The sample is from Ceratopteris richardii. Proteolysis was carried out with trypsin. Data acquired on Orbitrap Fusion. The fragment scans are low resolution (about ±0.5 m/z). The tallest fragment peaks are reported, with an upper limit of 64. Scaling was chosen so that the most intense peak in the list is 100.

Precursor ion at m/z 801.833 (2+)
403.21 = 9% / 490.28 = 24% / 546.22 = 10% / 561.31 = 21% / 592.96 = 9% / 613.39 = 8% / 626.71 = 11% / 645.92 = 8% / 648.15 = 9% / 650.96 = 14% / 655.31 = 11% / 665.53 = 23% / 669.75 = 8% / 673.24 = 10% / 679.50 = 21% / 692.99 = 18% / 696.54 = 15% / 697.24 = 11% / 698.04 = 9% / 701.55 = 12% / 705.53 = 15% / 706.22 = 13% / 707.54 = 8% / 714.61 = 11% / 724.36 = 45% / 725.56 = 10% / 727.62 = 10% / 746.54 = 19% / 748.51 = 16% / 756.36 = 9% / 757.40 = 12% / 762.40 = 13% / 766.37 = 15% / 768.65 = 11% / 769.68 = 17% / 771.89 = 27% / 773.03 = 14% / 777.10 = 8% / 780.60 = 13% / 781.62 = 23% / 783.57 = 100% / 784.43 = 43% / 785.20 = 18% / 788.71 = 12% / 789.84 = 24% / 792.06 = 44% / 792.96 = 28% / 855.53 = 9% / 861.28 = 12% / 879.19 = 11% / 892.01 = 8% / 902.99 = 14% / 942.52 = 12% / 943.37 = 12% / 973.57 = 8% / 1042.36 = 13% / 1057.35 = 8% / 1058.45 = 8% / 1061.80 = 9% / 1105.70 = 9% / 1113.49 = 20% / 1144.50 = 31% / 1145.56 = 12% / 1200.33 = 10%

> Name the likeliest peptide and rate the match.
AEEESDSMYASIDR
How sure: very strong

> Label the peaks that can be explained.
724.36 y6; 1144.50 y10; 490.28 y4; 561.31 y5; 1113.49 b10; 766.37 y13++; 1042.36 b9; 861.28 b8-H2O; 1145.56 y10 iso1; 942.52 y8; 725.56 y6 iso1; 546.22 b5; 403.21 y3; 855.53 y7; 1057.35 y9

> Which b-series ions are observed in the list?
b5, b9 and b10.